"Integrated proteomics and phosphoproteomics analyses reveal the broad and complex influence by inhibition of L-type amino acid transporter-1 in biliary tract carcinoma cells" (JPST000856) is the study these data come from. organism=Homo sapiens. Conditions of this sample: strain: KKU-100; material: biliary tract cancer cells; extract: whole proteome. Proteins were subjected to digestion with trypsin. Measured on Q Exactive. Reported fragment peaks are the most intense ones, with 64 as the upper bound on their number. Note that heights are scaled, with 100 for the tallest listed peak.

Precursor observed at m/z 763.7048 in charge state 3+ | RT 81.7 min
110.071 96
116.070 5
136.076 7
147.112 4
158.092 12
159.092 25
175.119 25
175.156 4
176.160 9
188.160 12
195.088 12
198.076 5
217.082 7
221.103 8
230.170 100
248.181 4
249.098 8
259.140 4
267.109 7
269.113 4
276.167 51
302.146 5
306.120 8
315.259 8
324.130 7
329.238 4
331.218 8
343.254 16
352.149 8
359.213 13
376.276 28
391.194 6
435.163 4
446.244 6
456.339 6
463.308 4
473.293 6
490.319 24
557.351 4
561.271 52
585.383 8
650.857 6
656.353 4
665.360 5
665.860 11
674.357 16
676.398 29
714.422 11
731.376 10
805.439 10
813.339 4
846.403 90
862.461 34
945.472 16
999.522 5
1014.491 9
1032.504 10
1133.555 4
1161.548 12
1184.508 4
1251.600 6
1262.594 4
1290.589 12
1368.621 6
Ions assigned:
ion	m/z
y(1) +K[+229.1629]	376.276
y(2) +N	490.319
y(3) +W	676.398
y(4) +E	805.439
y(5) +G	862.461
y(6) +H	999.522
b(1) +[+229.1629]-E	359.213
b(2) +S	446.244
b(3) +D	561.271
b(4) +L	674.357
b(5) +G	731.376
b(6) +D	846.403
b(7) +V	945.472
b(8) +S	1032.504
b(9) +E	1161.548
b(10) +E	1290.589
y(2)-NH3	473.293
b(8)-H2O	1014.491
a(1)	331.218
a(9)	1133.555
a(10)	1262.594
internal HG	195.088
internal SE	217.082
internal EH-H2O	249.098
internal EH	267.109
internal EHG-H2O	306.120
internal EHG	324.130
imm. H	110.071
imm. W	159.092
tag ion	230.170
Proposed peptides:
#1 [+229.1629]-ESDLGDVSEEHGEWNK[+229.1629] - 99%
Formula: C92[13C]8H151N23[15N]2O36
Bond coverage: 15 of 15
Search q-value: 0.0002
Protein: Centrosomal protein of 97 kDa (CEP97, Q8IW35)
Position in protein: 745-760
Species: Homo sapiens
Neutral mass: 2288.093 Da